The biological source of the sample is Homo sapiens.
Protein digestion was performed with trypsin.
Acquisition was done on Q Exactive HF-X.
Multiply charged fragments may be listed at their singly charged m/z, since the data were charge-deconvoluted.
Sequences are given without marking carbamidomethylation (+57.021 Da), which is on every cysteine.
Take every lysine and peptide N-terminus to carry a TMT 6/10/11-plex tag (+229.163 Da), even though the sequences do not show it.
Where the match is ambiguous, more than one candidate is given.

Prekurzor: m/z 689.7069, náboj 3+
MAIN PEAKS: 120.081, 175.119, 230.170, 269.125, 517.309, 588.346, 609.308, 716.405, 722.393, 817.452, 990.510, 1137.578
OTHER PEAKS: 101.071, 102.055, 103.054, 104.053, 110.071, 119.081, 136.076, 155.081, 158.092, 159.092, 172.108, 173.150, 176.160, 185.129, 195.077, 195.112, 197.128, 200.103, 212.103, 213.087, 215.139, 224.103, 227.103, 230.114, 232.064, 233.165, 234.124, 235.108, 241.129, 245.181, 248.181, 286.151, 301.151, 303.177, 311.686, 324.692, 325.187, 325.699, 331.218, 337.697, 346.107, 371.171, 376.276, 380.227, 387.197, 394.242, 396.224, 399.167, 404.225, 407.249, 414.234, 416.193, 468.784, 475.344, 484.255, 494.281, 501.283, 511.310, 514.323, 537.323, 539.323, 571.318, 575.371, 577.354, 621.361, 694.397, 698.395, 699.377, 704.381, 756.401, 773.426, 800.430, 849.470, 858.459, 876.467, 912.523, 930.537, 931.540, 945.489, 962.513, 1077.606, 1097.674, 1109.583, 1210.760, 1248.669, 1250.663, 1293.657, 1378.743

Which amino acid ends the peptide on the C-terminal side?
Arginine, symbol R.

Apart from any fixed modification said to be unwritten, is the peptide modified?
The answer is no.

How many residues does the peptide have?
The peptide has 16 residues.

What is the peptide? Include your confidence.
TYDLPGNFLTQALTQR
Match confidence: very high, 99%

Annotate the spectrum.
175.119 (y1+), 303.177 (y2+), 404.225 (y3+), 517.309 (y4+), 588.346 (y5+), 716.405 (y6+), 817.452 (y7+), 930.537 (y8+), 1077.606 (y9+), 1248.669 (y11+), 331.218 (b1+), 494.281 (b2+), 609.308 (b3+), 722.393 (b4+), 876.467 (b6+), 990.510 (b7+), 1137.578 (b8+), 1250.663 (b9+), 158.092 (y1-NH3+), 286.151 (y2-NH3+), 387.197 (y3-NH3+), 571.318 (y5-NH3+), 698.395 (y6-H2O+), 699.377 (y6-NH3+), 800.430 (y7-NH3+), 912.523 (y8-H2O+), 704.381 (b4-H2O+), 858.459 (b6-H2O+), 694.397 (a4+), 962.513 (a7+), 1109.583 (a8+), 155.081 (PG internal), 172.108 (QA-CO internal), 185.129 (AL internal), 197.128 (LT-H2O internal), 200.103 (QA internal), 212.103 (TQ-H2O internal), 215.139 (LT internal), 230.114 (TQ internal), 269.125 (PGN internal), 301.151 (TQA internal), 414.234 (LTQA internal), 416.193 (PGNF internal), 101.071 (imm. Q), 120.081 (imm. F), 136.076 (imm. Y), 230.170 (cleaved tag)

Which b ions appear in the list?
b1, b2, b3, b4, b6, b7, b8 and b9.

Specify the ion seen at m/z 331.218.
The peak at m/z 331.218 is the ion b1+, which here means the first residue (T), charge 1+.